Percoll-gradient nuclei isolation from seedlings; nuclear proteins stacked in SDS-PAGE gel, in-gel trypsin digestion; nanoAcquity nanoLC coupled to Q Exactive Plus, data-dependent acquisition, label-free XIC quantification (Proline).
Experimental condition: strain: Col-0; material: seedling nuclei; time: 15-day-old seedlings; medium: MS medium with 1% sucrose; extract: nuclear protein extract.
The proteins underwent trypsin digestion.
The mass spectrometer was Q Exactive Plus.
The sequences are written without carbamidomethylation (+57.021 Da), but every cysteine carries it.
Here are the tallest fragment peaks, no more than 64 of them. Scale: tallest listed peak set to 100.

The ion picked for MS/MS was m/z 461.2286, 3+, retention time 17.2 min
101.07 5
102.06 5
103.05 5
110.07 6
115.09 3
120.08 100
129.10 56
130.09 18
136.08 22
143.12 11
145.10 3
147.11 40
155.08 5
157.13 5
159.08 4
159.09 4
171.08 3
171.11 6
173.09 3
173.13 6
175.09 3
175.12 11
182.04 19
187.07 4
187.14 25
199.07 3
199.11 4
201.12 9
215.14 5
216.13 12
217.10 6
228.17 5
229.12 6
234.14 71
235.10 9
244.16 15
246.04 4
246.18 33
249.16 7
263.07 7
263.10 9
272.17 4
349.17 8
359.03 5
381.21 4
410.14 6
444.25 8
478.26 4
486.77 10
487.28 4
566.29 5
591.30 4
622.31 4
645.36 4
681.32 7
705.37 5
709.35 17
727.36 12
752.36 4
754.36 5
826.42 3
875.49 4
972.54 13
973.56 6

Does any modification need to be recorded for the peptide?
Affirmative: oxidation on M3.

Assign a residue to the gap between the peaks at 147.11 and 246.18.
The gap comes to 99.07. The residue that fits is valine (V), residue mass 99.07.

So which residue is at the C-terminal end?
K, lysine.

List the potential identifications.
1) FDM(ox)PGLSKEDVK (confidence 0.99)

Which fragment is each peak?
147.11 -> y1; 246.18 -> y2; 705.37 -> y6; 875.49 -> y8; 972.54 -> y9; 486.77 -> y9^2+; 263.10 -> b2; 410.14 -> b3; 129.10 -> y1-H2O; 130.09 -> y1-NH3; 228.17 -> y2-H2O; 478.26 -> y9-NH3^2+; 235.10 -> a2; 102.06 -> imm E; 120.08 -> imm F

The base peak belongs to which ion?
Assignment for m/z 120.08: imm F, i.e. the immonium ion of phenylalanine.

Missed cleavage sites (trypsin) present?
1, located after K8.